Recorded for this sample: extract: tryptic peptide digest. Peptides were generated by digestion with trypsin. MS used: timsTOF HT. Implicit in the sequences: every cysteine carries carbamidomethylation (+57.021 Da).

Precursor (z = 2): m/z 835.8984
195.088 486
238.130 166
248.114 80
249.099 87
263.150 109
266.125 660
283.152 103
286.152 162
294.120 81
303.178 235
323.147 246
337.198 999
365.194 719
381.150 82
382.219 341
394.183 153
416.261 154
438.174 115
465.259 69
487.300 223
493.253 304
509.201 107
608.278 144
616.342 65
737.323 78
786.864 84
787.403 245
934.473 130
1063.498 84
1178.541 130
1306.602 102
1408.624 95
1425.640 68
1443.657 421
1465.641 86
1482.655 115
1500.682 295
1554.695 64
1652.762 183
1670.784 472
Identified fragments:
  303.178 y2 +QR
  416.261 y3 +L
  487.300 y4 +A
  616.342 y5 +E
  787.403 y7 +GN
  934.473 y8 +F
  1178.541 y10 +DE
  1306.602 y11 +Q
  1443.657 y12 +H
  1500.682 y13 +G
  365.194 b4
  493.253 b5 +Q
  608.278 b6 +D
  737.323 b7 +E
  286.152 y2-NH3
  1425.640 y12-H2O
  1554.695 y14-NH3
  337.198 a4
  465.259 a5
  1670.784 precursor
  195.088 GH internal
  238.130 HQ-CO internal
  266.125 HQ internal
  323.147 GHQ internal
  381.150 HQD internal
  394.183 AGHQ internal
  438.174 GHQD internal
Putative peptide: VAGHQDEFGNEALQR [99%]
Mods: none | Calculated mass: 1669.7808 Da | Intensity explained: 82% | Bond coverage: 11 of 14 | Protein match: Hemoglobin subunit alpha-D (HBA1, A0A1V0ENL2) | Observed mass: 1669.782 Da